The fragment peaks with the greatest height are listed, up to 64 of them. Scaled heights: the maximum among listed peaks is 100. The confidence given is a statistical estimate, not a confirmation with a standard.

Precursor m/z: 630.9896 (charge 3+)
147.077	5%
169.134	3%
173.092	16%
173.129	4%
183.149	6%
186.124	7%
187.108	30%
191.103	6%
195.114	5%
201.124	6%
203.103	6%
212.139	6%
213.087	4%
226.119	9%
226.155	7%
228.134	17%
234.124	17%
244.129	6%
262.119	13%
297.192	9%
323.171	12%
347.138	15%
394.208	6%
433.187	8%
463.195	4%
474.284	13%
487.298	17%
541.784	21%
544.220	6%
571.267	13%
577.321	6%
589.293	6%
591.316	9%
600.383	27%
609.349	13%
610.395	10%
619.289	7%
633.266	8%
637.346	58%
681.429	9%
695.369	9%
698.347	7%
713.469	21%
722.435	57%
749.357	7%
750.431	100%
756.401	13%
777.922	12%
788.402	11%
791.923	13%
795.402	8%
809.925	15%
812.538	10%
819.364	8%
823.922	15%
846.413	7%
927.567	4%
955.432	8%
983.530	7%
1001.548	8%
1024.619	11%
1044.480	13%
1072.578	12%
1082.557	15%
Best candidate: RFAVYLPPQAESGKC(+57.02)PA (0.99)
Precursor error: +0.6 ppm; Bonds covered: 8 of 16; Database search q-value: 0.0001; Species: Mus musculus; Residues the ladder does not order: R1-V4, P8-Q9, A10-E11, S12-K14, P16-A17
Peak labels:
750.431: b6
637.346: b5
722.435: a6
187.108: y2
347.138: y3
1044.480: y10
571.267: y11²⁺
609.349: a5
474.284: b4
323.171: int. PPQ
819.364: y8
433.187: int. SGKC(+57.02)
619.289: y6
394.208: int. PPQA

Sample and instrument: The experiment did not involve protease digestion of the sample. These spectra were measured on Q Exactive.